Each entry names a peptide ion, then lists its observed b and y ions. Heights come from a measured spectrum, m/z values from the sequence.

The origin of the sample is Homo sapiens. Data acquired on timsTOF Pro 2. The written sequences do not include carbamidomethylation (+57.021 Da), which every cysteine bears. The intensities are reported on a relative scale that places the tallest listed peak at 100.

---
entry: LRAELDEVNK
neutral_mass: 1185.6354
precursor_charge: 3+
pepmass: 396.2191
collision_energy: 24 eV
mz_array: [360.2242, 470.2722, 489.2667, 583.3562, 604.2937, 698.3832, 827.4258, 917.4575]
intensity_array: [76, 100, 98, 34, 58, 37, 36, 25]
label: ["y3+", "b4+", "y4+", "b5+", "y5+", "b6+", "b7+", "y8+"]

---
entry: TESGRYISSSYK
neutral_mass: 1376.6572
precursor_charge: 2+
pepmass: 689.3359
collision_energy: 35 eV
mz_array: [310.1761, 397.2082, 571.2722, 684.3563, 894.4316, 981.4636, 1068.4956, 1231.5590]
intensity_array: [68, 74, 100, 61, 62, 66, 58, 58]
label: ["y2+", "y3+", "y5+", "y6+", "b8+", "b9+", "b10+", "b11+"]

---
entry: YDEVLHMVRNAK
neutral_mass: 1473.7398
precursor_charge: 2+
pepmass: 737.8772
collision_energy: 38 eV
mz_array: [408.1401, 488.2939, 507.2086, 587.3624, 718.4028, 855.4618, 888.3920, 968.5458]
intensity_array: [62, 100, 71, 84, 72, 87, 61, 56]
label: ["b3+", "y4+", "b4+", "y5+", "y6+", "y7+", "b7+", "y8+"]

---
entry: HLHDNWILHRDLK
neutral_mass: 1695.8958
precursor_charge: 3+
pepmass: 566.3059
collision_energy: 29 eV
mz_array: [260.1969, 402.1828, 503.2361, 531.3250, 617.2791, 668.3839, 719.3604, 723.8837, 775.9024, 780.4257, 781.4679, 803.3583, 1166.5853]
intensity_array: [50, 69, 47, 35, 96, 63, 55, 100, 65, 62, 68, 46, 50]
label: ["y2+", "b6++", "b4+", "y4+", "b5+", "y5+", "b11++", "y11++", "b12++", "y12++", "y6+", "b6+", "b9+"]

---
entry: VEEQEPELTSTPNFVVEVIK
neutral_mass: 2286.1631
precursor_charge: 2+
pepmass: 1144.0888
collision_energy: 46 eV
mz_array: [486.2195, 488.3079, 587.3763, 615.2620, 686.4447, 841.3574, 954.4415, 1044.6088, 1055.4891, 1142.5211, 1145.6565, 1232.6885, 1243.5688, 1333.7362, 1672.9156]
intensity_array: [74, 48, 52, 100, 26, 39, 40, 49, 17, 26, 16, 23, 36, 40, 51]
label: ["b4+", "y4+", "y5+", "b5+", "y6+", "b7+", "b8+", "y9+", "b9+", "b10+", "y10+", "y11+", "b11+", "y12+", "y15+"]

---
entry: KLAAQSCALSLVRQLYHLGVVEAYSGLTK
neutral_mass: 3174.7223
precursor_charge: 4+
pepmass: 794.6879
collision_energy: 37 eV
mz_array: [300.1792, 313.2234, 384.2605, 418.2660, 505.2980, 572.3132, 599.3511, 618.8453, 668.3614, 687.3748, 739.3985, 820.4692, 868.4411, 902.0009, 943.5030, 967.5095, 967.5283, 970.5304, 1017.0626, 1066.5779, 1105.1173, 1117.1206, 1123.5994, 1236.6835, 1332.7125]
intensity_array: [58, 75, 55, 68, 26, 32, 63, 100, 89, 90, 77, 17, 91, 77, 71, 41, 75, 19, 17, 60, 48, 45, 52, 33, 40]
label: ["b6++", "b3+", "b4+", "y4+", "y5+", "b11++", "b6+", "y12++", "y6+", "y13++", "y7+", "b15++", "y8+", "b16++", "b9+", "y9+", "y17++", "b17++", "y18++", "y10+", "b20++", "y20++", "y11+", "y12+", "y24++"]

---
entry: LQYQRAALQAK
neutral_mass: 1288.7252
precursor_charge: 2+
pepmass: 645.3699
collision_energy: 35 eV
mz_array: [242.1499, 346.2085, 459.2926, 757.4679, 760.4100, 831.4471, 944.5312, 1048.5898, 1072.5898, 1143.6270]
intensity_array: [100, 16, 46, 27, 27, 29, 54, 29, 60, 35]
label: ["b2+", "y3+", "y4+", "y7+", "b6+", "b7+", "b8+", "y9+", "b9+", "b10+"]

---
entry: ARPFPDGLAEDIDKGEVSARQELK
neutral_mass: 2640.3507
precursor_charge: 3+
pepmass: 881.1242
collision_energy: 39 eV
mz_array: [371.1876, 622.8515, 684.3464, 791.8967, 794.4205, 831.4683, 894.4603, 930.5367, 1054.5316, 1116.6007, 1191.5879, 1207.6135, 1248.1299]
intensity_array: [100, 87, 35, 48, 52, 72, 73, 31, 63, 44, 78, 28, 20]
label: ["b7++", "y11++", "b6+", "b15++", "y14++", "y7+", "y16++", "y8+", "b10+", "y10+", "b22++", "y22++", "b23++"]

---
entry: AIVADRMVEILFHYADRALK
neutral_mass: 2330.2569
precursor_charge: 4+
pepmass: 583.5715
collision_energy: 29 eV
mz_array: [487.2643, 487.3351, 617.3406, 673.3992, 673.8826, 738.4039, 757.4025, 787.9381, 836.4625, 973.5214, 985.5135, 1001.0224, 1120.5898, 1346.7579]
intensity_array: [100, 30, 78, 51, 55, 33, 30, 66, 27, 61, 25, 41, 5, 5]
label: ["y8++", "y4+", "y10++", "y6+", "y11++", "y12++", "b7+", "y13++", "y7+", "y8+", "b9+", "b17++", "y9+", "y11+"]